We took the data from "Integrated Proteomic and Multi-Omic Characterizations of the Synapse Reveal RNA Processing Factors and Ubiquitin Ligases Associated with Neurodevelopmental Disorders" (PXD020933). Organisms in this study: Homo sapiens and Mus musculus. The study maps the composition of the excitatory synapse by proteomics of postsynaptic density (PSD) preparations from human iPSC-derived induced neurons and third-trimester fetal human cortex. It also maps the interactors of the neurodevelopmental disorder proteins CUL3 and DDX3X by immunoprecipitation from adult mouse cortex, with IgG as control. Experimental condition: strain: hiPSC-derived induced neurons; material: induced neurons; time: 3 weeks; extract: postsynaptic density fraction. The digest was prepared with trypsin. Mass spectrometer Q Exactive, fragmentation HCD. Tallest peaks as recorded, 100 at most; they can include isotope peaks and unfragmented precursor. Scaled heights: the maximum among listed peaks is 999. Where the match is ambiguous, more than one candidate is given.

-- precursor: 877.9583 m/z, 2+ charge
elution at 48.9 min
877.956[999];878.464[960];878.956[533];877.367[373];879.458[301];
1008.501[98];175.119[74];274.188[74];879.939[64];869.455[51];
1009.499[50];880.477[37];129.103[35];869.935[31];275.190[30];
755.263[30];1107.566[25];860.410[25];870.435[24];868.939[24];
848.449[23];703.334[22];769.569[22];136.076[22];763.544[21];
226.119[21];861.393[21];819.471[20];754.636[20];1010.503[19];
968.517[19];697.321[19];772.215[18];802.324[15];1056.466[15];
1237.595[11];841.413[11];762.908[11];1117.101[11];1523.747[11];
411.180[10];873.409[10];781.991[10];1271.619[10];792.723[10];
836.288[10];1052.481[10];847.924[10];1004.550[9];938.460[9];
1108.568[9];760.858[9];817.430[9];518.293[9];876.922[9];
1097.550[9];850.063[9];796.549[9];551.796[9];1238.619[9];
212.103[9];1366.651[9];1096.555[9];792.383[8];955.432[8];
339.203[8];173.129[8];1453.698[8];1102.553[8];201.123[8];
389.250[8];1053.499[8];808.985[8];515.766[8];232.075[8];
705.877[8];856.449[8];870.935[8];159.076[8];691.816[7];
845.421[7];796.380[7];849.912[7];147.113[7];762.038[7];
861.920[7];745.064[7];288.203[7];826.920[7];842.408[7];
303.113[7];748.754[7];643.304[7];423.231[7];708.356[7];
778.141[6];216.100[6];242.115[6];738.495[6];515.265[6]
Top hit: (+26.02)-QALQGEREGLEETLR (confidence 0.90)
Calculated monoisotopic mass: 1753.8959 Da
Error: +3.5 ppm
Bond coverage: 8 of 14
Measured neutral mass: 1753.902 Da
Stretches of unproven order: Q1-A2, Q4-E6, R7-E8, G9-E11
Assignments: y1 175.119, b2 226.119, y2 288.203, b3 339.203, y3 389.250, y4 518.293, y9^2 551.796, y7 817.430, prec-18^2 868.939, prec-17^2 869.455, prec^2 877.956, prec^2 M+1 878.464, b8 938.460, b11 1237.595, y11-17 1271.619, b12 1366.651